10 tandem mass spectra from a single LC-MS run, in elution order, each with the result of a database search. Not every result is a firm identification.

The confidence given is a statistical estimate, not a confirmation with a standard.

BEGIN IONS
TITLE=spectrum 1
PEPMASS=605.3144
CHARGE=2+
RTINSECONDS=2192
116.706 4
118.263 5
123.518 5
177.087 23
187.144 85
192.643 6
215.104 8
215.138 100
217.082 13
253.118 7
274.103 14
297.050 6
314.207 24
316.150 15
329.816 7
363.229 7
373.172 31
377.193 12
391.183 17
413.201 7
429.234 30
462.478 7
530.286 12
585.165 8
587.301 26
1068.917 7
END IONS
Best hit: no reliable match
Neutral mass: 1208.614 Da

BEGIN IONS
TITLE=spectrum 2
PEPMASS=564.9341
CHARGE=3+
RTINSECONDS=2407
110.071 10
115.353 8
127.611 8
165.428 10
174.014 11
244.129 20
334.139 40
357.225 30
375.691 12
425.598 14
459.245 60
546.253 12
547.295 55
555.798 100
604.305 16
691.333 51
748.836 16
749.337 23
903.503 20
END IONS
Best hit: unknown
Neutral mass: 1691.780 Da

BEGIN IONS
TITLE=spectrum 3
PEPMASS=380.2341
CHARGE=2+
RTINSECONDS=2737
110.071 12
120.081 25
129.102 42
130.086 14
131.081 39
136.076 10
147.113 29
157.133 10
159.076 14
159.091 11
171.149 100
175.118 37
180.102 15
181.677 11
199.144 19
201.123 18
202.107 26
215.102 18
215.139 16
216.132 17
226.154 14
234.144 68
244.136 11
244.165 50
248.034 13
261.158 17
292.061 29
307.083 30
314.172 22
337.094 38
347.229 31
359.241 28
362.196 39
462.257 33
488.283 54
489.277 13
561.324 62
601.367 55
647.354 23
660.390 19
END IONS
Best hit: VVVDSLK
Match probability: 85%
Elemental formula: C34H62N8O11; Theoretical neutral mass: 758.4538 Da; Backbone bonds with an ion: 5 of 6; Neutral mass: 758.454 Da
Peak annotations: 129.102 [y1-H2O], 130.086 [y1-NH3], 147.113 [y1], 171.149 [a2], 199.144 [b2], 314.172 [internal VVD], 347.229 [y3], 462.257 [y4], 561.324 [y5], 660.390 [y6]

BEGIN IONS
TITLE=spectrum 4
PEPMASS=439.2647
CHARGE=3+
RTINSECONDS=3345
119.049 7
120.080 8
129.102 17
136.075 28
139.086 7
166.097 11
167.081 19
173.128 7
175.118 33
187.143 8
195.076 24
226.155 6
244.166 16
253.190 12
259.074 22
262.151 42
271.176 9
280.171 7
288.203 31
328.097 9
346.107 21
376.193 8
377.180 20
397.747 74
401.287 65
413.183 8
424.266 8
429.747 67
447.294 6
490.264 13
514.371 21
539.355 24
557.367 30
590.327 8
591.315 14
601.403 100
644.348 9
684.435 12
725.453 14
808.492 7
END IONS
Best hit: none found
Neutral mass: 1314.772 Da

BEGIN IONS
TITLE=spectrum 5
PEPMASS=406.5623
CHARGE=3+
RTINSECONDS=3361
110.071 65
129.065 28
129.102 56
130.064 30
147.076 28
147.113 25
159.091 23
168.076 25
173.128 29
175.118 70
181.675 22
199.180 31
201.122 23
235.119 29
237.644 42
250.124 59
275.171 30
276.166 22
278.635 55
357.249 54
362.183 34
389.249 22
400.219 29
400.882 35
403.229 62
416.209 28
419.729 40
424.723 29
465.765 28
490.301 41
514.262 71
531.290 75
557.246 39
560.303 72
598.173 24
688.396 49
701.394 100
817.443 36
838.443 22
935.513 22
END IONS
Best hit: SSLLEKGLDGAK
Match probability: 95%
Elemental formula: C52H92N14O19; Theoretical neutral mass: 1216.6663 Da; Backbone bonds with an ion: 6 of 11; Neutral mass: 1216.665 Da
Peak annotations: 129.102 [y1-H2O], 147.076 [a2], 147.113 [y1], 201.122 [y2-NH3], 275.171 [y3], 400.219 [y8-H2O^2], 465.765 [y9^2], 560.303 [y6], 688.396 [y7], 817.443 [y8]

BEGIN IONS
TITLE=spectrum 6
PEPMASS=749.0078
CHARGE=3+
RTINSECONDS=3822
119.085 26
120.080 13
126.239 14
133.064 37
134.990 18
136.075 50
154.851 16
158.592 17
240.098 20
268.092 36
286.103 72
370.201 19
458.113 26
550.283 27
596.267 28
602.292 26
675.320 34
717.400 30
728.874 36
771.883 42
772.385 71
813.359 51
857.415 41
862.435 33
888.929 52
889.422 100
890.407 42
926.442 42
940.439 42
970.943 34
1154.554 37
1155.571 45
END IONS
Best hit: not identified
Neutral mass: 2244.002 Da

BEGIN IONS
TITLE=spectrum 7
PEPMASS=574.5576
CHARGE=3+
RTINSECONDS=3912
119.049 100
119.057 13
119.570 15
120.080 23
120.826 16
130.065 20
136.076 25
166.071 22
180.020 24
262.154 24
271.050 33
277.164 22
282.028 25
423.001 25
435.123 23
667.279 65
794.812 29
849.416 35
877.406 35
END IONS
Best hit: no reliable match
Neutral mass: 1720.651 Da

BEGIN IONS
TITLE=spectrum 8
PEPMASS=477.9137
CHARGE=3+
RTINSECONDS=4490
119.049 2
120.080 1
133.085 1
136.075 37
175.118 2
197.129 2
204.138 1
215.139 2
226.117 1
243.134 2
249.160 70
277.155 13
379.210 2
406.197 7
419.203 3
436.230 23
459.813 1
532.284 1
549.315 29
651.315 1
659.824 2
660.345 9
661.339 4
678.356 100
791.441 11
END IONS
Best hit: none found
Neutral mass: 1430.719 Da

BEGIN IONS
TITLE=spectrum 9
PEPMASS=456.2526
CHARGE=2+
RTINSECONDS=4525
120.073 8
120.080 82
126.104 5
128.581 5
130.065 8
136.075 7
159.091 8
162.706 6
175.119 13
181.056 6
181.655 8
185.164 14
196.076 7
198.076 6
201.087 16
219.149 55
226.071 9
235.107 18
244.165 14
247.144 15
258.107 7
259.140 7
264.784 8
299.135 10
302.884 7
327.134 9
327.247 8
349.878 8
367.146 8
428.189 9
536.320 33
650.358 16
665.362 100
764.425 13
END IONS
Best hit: FVEFLTR
Match probability: 80%
Neutral mass: 910.491 Da
Peak annotations: 120.080 [imm F], 175.119 [y1], 219.149 [a2], 247.144 [b2], 259.140 [y2-NH3], 536.320 [y4], 665.362 [y5], 764.425 [y6]

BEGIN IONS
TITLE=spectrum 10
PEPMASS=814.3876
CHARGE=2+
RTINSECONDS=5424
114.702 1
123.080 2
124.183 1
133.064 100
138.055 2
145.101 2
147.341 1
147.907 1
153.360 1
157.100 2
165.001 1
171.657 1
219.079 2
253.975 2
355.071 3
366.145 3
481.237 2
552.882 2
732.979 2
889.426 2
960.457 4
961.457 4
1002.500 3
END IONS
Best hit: AM[Oxidation]FLM[Oxidation]IDVDENVAK
Match probability: 70%
Neutral mass: 1626.761 Da
Peak annotations: 219.079 [b2], 366.145 [b3], 889.426 [y8], 1002.500 [y9]

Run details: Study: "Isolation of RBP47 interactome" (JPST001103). Sample species: Arabidopsis thaliana. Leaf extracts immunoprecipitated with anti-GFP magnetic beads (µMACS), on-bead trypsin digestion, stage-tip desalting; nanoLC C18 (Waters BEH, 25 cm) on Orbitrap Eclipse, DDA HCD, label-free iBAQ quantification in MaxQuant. Sample conditions: material: leaf; extract: anti-GFP immunoprecipitate, on-bead tryptic digest. Digested with trypsin.